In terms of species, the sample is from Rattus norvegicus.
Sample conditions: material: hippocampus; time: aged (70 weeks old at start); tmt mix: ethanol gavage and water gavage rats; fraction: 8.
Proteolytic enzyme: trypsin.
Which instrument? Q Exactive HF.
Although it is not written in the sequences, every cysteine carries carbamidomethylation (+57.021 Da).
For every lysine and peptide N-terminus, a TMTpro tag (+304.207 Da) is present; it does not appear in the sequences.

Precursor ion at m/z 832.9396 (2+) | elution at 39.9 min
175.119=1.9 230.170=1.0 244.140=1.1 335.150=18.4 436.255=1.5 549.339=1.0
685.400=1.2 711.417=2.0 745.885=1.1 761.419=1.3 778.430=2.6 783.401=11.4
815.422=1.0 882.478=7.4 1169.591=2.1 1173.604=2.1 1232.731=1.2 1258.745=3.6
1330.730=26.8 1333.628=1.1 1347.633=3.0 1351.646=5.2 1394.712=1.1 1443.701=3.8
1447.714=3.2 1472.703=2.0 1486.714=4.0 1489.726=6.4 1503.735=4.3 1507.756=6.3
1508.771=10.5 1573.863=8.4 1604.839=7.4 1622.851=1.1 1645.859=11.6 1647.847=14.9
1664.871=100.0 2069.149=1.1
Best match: MLPDKDCR and a sodium ion in place of a proton (+21.982 Da), position not fixed by the fragments (prob. 0.90)
Fragment assignments: 175.119 is y_1, 335.150 is y_2, 882.478 is y_4, 436.255 is b_1, 549.339 is b_2, 783.401 is b_4, 1330.730 is b_6, 745.885 is b_7(2+), 1664.871 is prec